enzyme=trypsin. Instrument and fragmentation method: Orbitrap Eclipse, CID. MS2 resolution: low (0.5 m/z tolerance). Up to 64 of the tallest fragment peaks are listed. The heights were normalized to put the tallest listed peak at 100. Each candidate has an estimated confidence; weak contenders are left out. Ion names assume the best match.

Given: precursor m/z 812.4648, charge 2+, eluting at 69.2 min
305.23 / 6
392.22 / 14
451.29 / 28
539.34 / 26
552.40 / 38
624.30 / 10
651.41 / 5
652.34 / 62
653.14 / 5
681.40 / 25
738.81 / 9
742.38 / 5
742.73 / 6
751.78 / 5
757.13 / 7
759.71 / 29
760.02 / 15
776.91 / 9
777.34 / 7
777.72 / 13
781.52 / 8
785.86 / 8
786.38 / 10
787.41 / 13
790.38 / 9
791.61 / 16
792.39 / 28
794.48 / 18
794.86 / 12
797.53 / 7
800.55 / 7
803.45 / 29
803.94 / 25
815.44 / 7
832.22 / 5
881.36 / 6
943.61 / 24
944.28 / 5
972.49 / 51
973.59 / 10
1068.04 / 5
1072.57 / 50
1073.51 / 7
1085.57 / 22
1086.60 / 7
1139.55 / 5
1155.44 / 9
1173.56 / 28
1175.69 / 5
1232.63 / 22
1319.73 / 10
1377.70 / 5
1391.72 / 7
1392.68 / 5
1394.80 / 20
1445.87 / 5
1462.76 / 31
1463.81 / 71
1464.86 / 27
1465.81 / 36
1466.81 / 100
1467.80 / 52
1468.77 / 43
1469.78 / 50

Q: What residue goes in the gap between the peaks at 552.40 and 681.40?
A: The distance between the peaks is 129.00, which fits the residue mass of glutamate (E), 129.04.

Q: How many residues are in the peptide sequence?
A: The peptide has 8 residues.

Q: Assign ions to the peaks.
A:
451.29,y1 +K[TMTpro]
552.40,y2 +T
681.40,y3 +E
972.49,y5 +YQ
1085.57,y6 +L
1232.63,y7 +F
392.22,b1 +[TMTpro]-S
539.34,b2 +F
652.34,b3 +L
815.44,b4 +Y
943.61,b5 +Q
1072.57,b6 +E
1173.56,b7 +T
792.39,y4-NH3
797.53,b4-H2O
624.30,a3
787.41,a4
803.45,prec-H2O++
653.14,b3 isotope
973.59,y5 isotope
1073.51,b6 isotope
1086.60,y6 isotope

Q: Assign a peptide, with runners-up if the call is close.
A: [TMTpro]-SFLYQETK[TMTpro] (0.99)

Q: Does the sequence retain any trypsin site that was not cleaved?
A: None present.

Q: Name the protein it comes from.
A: Fumarate hydratase class I (J4032_05645, A0ABY3WFX1), residues 194 to 201 (other genes whose proteins hold it: 1).

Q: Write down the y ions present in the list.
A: y1, y2, y3, y5, y6 and y7.

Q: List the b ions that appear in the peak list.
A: b1, b2, b3, b4, b5, b6 and b7.